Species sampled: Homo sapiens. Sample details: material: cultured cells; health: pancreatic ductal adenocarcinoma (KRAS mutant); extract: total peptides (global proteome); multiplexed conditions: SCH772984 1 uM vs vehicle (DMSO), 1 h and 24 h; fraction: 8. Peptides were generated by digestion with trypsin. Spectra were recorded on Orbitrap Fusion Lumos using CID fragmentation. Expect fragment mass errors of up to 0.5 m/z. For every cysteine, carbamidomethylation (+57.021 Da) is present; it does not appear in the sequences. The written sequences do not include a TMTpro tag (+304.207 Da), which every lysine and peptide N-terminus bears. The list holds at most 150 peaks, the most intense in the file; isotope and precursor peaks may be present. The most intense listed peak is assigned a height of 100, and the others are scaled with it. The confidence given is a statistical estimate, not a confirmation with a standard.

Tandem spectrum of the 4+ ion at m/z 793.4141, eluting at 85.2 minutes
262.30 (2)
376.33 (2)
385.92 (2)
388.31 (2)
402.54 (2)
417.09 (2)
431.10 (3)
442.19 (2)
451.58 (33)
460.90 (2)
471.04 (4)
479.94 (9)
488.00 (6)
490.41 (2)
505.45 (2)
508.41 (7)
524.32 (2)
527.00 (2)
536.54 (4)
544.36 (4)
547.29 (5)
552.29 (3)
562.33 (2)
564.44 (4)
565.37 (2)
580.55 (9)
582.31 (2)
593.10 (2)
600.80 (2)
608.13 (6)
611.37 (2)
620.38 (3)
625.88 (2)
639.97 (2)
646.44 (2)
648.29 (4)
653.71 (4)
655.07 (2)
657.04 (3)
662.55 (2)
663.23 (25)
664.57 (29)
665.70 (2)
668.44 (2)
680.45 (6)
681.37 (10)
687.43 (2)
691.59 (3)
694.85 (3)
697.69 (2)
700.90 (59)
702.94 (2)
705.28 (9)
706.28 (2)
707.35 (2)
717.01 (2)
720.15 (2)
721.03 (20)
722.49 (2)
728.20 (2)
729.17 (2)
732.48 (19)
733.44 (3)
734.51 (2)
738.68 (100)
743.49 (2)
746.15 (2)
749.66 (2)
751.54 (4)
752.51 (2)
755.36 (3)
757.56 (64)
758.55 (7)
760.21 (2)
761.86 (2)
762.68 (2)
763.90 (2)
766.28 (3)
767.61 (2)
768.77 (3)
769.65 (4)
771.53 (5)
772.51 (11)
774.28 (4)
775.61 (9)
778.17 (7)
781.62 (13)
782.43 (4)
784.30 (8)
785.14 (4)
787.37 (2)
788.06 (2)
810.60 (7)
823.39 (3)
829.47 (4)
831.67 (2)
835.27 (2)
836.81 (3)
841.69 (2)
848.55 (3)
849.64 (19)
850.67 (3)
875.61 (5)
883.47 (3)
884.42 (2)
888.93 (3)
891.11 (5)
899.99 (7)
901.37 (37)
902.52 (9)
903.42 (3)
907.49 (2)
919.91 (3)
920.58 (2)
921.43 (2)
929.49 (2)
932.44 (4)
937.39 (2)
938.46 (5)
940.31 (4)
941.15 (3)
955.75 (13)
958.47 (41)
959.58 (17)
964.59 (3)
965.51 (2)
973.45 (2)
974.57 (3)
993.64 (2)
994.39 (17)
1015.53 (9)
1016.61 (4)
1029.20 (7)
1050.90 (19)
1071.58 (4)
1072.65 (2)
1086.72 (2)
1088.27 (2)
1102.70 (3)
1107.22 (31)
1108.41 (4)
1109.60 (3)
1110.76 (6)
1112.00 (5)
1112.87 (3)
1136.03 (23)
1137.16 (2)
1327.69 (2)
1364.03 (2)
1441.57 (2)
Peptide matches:
1. ESFSPEEKEEGELIGPVGTGLDSR	0.99
Monoisotopic mass: 3169.6276 Da | Share of listed intensity explained: 26% | Source protein: Protein AHNAK2 (AHNAK2, Q8IVF2) | Position in protein: 5738-5761 | Taxon: Homo sapiens | Residues whose order the peaks leave open: E1-S4, P5-E12, P16-V17, G20-R24
Marked peaks: 958.47 = y10, 901.37 = y9, 451.58 = y9^2, 1107.22 = b14^2, 1136.03 = b15^2, 1050.90 = b13^2, 959.58 = y10 isotope, 994.39 = b12^2, 479.94 = y10^2, 902.52 = y9 isotope, 705.28 = y7, 547.29 = y5, 1071.58 = y11, 648.29 = y6, 883.47 = y9-18, 755.36 = b4, 706.28 = y7 isotope, 1072.65 = y11 isotope, 884.42 = y9-18 isotope